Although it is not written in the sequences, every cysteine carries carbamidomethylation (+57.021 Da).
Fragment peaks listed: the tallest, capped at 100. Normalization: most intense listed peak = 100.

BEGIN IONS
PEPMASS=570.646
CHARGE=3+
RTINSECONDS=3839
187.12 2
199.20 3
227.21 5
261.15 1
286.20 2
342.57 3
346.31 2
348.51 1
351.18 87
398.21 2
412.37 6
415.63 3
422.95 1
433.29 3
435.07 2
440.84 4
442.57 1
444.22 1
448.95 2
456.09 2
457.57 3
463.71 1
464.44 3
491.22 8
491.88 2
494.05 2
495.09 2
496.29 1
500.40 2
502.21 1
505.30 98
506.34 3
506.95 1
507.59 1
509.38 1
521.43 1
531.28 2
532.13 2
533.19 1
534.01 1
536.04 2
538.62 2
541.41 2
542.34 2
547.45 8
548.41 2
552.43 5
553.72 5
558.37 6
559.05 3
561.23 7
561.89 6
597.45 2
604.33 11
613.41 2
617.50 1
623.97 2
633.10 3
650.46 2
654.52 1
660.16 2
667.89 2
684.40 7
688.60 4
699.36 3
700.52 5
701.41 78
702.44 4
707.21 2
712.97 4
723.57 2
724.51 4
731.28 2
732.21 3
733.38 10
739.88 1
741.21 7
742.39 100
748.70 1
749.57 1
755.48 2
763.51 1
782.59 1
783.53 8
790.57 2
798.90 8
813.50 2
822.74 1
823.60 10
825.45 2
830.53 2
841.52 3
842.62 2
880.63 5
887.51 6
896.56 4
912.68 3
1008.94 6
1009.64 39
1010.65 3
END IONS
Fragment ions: y6 = 701.41, b6 = 700.52, b8 = 896.56, b8^2 = 448.95, b9 = 1009.64, b9^2 = 505.30, y6-17 = 684.40, y6^2 or b6^2 = 351.18, y6 iso1 = 702.44
Putative peptide: MVNNKIVPIDPINDK
Estimated confidence: toss-up, 40%
Lower-ranked matches: MVNNKIVPIPDINDK [long shot, 15%]
These differ by one swap of neighbours.

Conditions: Sample: Staphylococcus aureus subsp. aureus str. Newman. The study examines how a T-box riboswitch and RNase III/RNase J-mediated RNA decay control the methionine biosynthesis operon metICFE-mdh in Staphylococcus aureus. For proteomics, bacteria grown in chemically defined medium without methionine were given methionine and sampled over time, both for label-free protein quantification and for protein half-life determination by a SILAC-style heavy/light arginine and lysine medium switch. The digestion used trypsin. Peptides were fragmented with CID. MS2 resolution: low (0.5 m/z tolerance).